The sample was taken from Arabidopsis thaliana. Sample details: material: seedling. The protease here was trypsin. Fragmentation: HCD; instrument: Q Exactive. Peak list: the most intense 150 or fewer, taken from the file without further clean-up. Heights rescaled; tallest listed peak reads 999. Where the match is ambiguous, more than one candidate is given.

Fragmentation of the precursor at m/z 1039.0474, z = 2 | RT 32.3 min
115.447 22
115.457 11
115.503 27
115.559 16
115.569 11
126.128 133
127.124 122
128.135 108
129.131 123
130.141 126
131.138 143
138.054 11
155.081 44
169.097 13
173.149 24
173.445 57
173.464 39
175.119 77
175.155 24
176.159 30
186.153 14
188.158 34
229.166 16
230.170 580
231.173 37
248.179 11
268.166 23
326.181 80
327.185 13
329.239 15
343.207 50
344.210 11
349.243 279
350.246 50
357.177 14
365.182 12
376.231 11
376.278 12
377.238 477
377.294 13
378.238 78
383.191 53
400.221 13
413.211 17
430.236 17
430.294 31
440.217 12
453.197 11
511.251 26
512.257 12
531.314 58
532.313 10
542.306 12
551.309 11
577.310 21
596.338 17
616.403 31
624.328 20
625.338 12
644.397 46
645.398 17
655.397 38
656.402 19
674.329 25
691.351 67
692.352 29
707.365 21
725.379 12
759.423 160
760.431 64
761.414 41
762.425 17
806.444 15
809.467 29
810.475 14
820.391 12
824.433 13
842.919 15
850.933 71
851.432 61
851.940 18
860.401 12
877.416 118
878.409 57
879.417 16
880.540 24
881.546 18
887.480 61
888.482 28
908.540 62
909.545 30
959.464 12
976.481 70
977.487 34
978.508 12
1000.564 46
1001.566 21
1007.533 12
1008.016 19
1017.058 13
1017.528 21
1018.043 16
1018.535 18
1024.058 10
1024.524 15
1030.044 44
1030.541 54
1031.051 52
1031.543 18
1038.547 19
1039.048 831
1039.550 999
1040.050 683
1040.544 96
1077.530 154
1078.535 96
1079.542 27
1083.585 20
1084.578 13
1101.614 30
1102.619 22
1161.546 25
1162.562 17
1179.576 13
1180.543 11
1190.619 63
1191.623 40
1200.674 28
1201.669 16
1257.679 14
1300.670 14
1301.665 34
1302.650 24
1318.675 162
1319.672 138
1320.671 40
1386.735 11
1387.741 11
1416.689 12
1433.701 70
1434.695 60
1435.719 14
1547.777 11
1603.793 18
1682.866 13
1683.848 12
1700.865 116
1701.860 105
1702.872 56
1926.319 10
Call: (tmt)-FPGIDQITVGENFSPAR
How sure: confident
Other possibilities: none
Mass error: -1.9 ppm
Share of listed intensity explained: 85%
Bonds covered: 15 of 16
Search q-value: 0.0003
Neutral mass: 2076.080 Da
Interpreted peaks: y(1) at 175.119; y(3) at 343.207; y(4) at 430.236; y(5) at 577.310; y(6) at 691.351; y(7) at 820.391; y(8) at 877.416; y(9) at 976.481; y(10) at 1077.530; y(11) at 1190.619; y(12) at 1318.675; y(13) at 1433.701; y(15) at 1603.793; y(16) at 1700.865; y(16)²⁺ at 850.933; b(1) at 377.238; b(3) at 531.314; b(4) at 644.397; b(5) at 759.423; b(6) at 887.480; b(7) at 1000.564; b(8) at 1101.614; b(9) at 1200.674; b(11) at 1386.735; y(3)-NH3 at 326.181; y(4)-NH3 at 413.211; y(6)-NH3 at 674.329; y(9)-NH3 at 959.464; y(12)-H2O at 1300.670; y(13)-NH3 at 1416.689; y(16)-NH3 at 1683.848; a(1) at 349.243; a(4) at 616.403; p-H2O²⁺ at 1030.044; p²⁺ at 1039.048; int(PG) at 155.081; int(PA) at 169.097; int(PGI) at 268.166; int(IDQ) at 357.177; int(PGID) at 383.191; int(PGIDQ) at 511.251; whole tag at 230.170; tag reporter at 126.128; tag reporter at 127.124; tag reporter at 128.135; tag reporter at 129.131; tag reporter at 130.141; tag reporter at 131.138; whole tag M+1 at 231.173; y(3)-NH3 M+1 at 327.185; y(3) M+1 at 344.210; a(1) M+1 at 350.246; b(1) M+1 at 378.238; int(PGIDQ) M+1 at 512.257; b(3) M+1 at 532.313; b(4) M+1 at 645.398; y(6) M+1 at 692.352; b(5) M+1 at 760.431; y(16)²⁺ M+1 at 851.432; y(16)²⁺ M+2 at 851.940; b(6) M+1 at 888.482; y(9) M+1 at 977.487; b(7) M+1 at 1001.566; p-H2O²⁺ M+1 at 1030.541; p-H2O²⁺ M+2 at 1031.051; p²⁺ M+1 at 1039.550; p²⁺ M+2 at 1040.050; p²⁺ M+3 at 1040.544; y(10) M+1 at 1078.535; y(10) M+2 at 1079.542; b(8) M+1 at 1102.619; y(11) M+1 at 1191.623; b(9) M+1 at 1201.669; y(12) M+1 at 1319.672; y(12) M+2 at 1320.671; b(11) M+1 at 1387.741; y(13) M+1 at 1434.695; y(16) M+1 at 1701.860; y(16) M+2 at 1702.872